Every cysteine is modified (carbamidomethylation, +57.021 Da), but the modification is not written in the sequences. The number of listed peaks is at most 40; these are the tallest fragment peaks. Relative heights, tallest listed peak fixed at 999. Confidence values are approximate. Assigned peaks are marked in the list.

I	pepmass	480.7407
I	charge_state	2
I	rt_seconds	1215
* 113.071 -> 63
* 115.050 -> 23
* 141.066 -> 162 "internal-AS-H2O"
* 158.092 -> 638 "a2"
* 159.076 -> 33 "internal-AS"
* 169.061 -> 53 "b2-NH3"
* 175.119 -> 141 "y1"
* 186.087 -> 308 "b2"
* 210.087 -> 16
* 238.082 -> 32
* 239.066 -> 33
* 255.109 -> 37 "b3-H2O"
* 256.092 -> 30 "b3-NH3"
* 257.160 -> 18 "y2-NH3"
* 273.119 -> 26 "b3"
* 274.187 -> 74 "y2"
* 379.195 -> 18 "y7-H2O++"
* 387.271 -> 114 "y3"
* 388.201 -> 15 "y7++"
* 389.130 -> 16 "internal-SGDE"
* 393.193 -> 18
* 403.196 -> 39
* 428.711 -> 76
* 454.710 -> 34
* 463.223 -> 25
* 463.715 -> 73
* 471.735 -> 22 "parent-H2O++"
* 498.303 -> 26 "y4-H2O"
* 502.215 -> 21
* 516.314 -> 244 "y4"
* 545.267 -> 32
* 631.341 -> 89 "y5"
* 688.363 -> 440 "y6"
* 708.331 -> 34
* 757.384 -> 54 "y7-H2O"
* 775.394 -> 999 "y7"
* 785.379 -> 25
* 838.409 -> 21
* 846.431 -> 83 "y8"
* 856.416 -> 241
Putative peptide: NASGDELVR
Match probability: 0.99
Matched intensity: 82% | Backbone bonds with an ion: 8 of 8 | Observed mass: 959.467 Da

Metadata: Sample conditions: run type: standard. How were the ions fragmented? By HCD. The sample consists of synthetic peptides.